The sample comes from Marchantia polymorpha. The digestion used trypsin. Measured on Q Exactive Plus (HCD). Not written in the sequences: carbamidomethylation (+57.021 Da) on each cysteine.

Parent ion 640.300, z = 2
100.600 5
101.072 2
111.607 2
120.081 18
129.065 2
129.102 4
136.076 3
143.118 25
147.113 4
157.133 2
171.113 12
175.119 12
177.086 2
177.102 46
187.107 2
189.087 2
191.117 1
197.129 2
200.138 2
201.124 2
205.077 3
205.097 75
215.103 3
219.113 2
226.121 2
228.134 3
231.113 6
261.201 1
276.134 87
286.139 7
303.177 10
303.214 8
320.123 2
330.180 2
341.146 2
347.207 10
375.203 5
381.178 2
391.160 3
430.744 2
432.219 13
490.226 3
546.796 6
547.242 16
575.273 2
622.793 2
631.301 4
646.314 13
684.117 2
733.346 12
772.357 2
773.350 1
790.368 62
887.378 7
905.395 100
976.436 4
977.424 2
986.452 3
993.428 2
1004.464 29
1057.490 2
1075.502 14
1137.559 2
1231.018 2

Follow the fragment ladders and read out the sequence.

The neutral mass calculated from the precursor m/z 640.300 and charge 2+ is 1278.585 Da.

y series, read from the C-terminus, beginning at water plus a proton (19.018):
y1 175.119: +156.101 = R
y2 303.177: +128.058 = Q
y3 432.219: +129.042 = E
y5 646.314: +214.095 = a gap that could be D + V
y7 790.368: +144.054 = a gap that could be G + S
y8 905.395: +115.027 = D
y9 1004.464: +99.069 = V
y10 1075.502: +71.038 = A
Gap between the last y ion and the whole peptide (MH+): 204.09 = a gap that could be F + G

Beginning at a proton (1.007), read the b ions from the N-terminus:
b2 205.097: +204.090 = a gap that could be F + G
b3 276.134: +71.037 = A
b4 375.203: +99.069 = V
b5 490.226: +115.023 = D
b(n) 733.346: +243.120 = a gap that could be D + K, or G + W, or R + S
b(n) 977.424: +244.078 = a gap that could be D + E, or M(+15.99) + P
MH+ minus water minus the last b ion: 284.16 = a gap that could be Q + R

Given the precursor mass, the b ion at 733.346 and the y ion at 646.314 break bonds that are 99.06 apart: V
Given the precursor mass, the b ion at 733.346 and the y ion at 432.219 break bonds that are 115.03 apart: D

Together the steps give [gap 204.090]AVD[gap 144.054]VDEQR, with each open stretch written as its mass.

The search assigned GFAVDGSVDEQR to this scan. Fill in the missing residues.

GF accounts for the 204.090 gap (calc. 204.090).
GS accounts for the 144.054 gap (calc. 144.053).
Calculated mass 1278.584 Da; observed 1278.585 Da.

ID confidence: 99%
Explained peaks: {"101.07": "imm(Q)", "120.08": "imm(F)", "143.12": "AV-CO internal", "171.11": "AV internal", "175.12": "y1", "177.10": "a2", "187.11": "SV internal", "191.12": "FA-CO internal", "205.10": "b2", "215.10": "VD internal", "219.11": "FA internal", "276.13": "b3", "286.14": "AVD internal", "303.18": "y2", "347.21": "a4", "375.20": "b4", "432.22": "y3", "490.23": "b5", "646.31": "y5", "733.35": "b8", "772.36": "y7-H2O", "790.37": "y7", "887.38": "y8-H2O", "905.40": "y8", "977.42": "b10", "986.45": "y9-H2O", "1004.46": "y9", "1057.49": "y10-H2O", "1075.50": "y10"}